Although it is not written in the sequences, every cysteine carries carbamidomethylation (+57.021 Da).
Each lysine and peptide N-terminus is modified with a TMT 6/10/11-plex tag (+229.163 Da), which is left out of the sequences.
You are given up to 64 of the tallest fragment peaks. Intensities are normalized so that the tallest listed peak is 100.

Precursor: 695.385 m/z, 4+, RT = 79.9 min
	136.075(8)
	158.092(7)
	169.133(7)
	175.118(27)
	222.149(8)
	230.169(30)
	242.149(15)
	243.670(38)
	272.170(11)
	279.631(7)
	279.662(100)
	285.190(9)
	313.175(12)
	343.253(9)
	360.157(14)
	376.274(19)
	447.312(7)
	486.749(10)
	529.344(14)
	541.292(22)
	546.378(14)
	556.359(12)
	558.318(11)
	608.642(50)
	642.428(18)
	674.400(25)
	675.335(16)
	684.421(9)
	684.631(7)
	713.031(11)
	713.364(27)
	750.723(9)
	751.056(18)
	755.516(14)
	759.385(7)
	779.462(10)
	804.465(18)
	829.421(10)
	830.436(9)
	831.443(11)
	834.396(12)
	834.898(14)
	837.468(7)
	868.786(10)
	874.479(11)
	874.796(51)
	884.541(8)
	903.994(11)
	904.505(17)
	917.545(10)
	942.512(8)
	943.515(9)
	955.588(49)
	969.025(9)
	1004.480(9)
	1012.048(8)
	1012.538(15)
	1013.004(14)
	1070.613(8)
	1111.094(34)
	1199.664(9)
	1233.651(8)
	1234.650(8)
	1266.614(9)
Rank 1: GRDPTSESYKEDAELLLQIR
Probability: 99%
Explained intensity: 52%; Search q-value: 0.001; From protein: SUMO-activating enzyme subunit 1 (Sae1, Q9R1T2); Protein positions: 258-277; Protein's organism: Mus musculus; Observed mass: 2777.511 Da
Fragment annotation:
136.08 Imm-Y
158.09 y(1)-NH3
175.12 y(1)
222.15 b(2)++
230.17 intact tag
242.15 internal-LQ
279.66 b(3)++
486.75 b(7)++
529.34 y(4)
541.29 b(3)-NH3
558.32 b(3)
608.64 b(12)+++
642.43 y(5)
675.34 b(14)+++
713.03 b(15)+++
713.36 b(15)+++ isotope
750.72 b(16)+++
751.06 b(16)+++ isotope
755.52 y(6)
831.44 y(19)+++
955.59 y(8)
1012.05 y(15)++
1070.61 y(9)
1111.09 y(17)++
1199.66 y(10)

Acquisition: The study covers Homo sapiens and Mus musculus. Digestion protease: trypsin. Peptides were fragmented with HCD.